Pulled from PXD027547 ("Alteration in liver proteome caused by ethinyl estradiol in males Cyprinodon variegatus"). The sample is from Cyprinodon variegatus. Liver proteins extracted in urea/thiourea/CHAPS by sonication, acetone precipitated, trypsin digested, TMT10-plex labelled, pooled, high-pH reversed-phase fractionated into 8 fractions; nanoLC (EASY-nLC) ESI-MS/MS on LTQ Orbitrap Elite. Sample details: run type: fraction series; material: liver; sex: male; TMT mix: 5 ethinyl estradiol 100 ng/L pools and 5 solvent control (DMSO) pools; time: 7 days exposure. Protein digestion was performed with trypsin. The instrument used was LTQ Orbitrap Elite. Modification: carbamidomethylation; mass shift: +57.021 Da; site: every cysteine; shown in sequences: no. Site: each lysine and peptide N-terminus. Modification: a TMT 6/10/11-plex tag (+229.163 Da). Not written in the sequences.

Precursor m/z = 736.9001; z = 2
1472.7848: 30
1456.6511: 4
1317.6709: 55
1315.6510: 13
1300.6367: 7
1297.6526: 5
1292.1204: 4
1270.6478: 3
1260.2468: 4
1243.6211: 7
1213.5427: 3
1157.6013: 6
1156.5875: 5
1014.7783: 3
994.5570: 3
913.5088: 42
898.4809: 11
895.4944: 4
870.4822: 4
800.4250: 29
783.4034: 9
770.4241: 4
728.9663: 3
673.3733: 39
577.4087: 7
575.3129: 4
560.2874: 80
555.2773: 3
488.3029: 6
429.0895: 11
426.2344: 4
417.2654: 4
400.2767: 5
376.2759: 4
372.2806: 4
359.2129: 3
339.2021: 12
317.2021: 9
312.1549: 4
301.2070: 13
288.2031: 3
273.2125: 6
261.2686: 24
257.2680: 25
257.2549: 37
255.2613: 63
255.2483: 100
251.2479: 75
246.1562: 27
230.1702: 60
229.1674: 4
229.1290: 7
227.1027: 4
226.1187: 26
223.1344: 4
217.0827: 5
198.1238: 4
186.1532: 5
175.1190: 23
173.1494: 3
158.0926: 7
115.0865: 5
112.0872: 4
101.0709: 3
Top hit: SQDLPQLSEAR
Match confidence: 0.99
PTMs: only the fixed ones
Chemical formula: C59[13C]4H106N17[15N]O22
Precursor mass error: +1.6 ppm
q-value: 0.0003
Protein match: Serine protease 59, putative (A0A3Q2FIF7)
Taxon: Cyprinodon variegatus
Peak identities: immonium Q = 101.0709 | immonium R-NH3 = 112.0872 | y1-NH3 = 158.0926 | y1 = 175.1190 | y2-NH3 = 229.1290 | whole tag = 230.1702 | y2 = 246.1562 | b1 = 317.2021 | int(LPQ) = 339.2021 | a2 = 417.2654 | int(PQLS) = 426.2344 | int(PQLSE) = 555.2773 | b3 = 560.2874 | y5 = 575.3129 | b4 = 673.3733 | b5 = 770.4241 | y7-NH3 = 783.4034 | y7 = 800.4250 | a6 = 870.4822 | y8-H2O = 895.4944 | b6 = 898.4809 | y8 = 913.5088 | y10 = 1156.5875 | prec = 1472.7848